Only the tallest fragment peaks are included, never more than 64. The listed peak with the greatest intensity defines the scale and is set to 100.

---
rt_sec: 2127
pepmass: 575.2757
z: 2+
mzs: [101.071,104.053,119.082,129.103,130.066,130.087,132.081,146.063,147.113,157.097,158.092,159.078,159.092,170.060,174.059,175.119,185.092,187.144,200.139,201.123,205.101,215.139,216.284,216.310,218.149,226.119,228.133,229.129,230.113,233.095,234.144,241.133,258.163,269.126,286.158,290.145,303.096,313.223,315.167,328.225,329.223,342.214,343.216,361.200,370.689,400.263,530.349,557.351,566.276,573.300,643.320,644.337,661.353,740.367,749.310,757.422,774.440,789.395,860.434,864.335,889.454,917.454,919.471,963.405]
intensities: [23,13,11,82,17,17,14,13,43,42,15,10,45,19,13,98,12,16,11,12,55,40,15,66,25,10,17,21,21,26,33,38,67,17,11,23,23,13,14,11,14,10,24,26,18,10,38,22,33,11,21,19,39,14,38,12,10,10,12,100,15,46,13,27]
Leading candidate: TMGCLATTHSK 0.99
PTMs: none
Calculated monoisotopic mass: 1148.5318 Da
Intensity explained: 22%
Bond coverage: 7 of 10
Fragment ions: immonium M 104.053, y1-H2O+ 129.103, y1-NH3+ 130.087, y1+ 147.113, a2+ 205.101, b2+ 233.095, y2+ 234.144, y5+ 573.300, y6+ 644.337, y7+ 757.422, y8+ 860.434, y9+ 917.454

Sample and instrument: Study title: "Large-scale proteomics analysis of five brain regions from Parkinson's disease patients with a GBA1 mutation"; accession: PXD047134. Sample source (organism): Homo sapiens. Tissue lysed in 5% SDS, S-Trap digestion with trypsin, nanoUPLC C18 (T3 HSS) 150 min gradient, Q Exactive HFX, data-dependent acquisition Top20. Experimental condition: material: brain tissue; clinical group: idiopathic Parkinson's disease. Proteolysis was carried out with trypsin. Peptide fragmentation: HCD.